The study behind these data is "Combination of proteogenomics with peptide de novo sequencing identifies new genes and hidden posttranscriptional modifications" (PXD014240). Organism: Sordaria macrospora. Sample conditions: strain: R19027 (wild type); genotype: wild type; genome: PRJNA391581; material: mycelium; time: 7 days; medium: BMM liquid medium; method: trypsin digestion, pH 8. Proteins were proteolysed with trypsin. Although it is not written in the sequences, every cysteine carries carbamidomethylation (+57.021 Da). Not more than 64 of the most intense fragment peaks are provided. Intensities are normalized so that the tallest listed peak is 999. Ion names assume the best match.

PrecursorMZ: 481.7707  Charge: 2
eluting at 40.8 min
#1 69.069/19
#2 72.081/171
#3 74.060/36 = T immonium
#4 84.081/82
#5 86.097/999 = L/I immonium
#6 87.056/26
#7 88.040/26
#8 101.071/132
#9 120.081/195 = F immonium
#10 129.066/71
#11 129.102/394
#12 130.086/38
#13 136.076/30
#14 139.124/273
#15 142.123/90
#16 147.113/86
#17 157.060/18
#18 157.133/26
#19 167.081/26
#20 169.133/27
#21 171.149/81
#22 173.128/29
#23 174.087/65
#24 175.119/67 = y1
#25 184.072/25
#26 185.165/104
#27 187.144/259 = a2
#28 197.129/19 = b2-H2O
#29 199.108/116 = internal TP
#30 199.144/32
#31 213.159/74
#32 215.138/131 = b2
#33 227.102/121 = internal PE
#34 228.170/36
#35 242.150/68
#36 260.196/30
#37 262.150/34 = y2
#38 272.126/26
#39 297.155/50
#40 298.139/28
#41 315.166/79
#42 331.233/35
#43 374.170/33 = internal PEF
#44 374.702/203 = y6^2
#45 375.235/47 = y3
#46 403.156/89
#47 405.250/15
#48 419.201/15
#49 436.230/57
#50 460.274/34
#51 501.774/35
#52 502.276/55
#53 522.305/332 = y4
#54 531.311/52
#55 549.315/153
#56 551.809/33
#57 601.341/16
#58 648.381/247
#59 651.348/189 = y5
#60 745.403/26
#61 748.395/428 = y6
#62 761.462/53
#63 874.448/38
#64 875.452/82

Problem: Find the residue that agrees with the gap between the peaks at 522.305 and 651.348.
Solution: Gap of 129.043 observed, consistent with residue mass 129.043 for glutamate (E).

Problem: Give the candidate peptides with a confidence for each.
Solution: ITPEFLSR, 0.99
Apparently also in the isolation window: GAIVVKEDVAEALK (3+), giving b2 = 129.07, y1 = 147.11, b3 = 242.15, y2 = 260.20, y3 = 331.23, y4 = 460.27, y5 = 531.31, y7 = 745.40, y8 = 874.45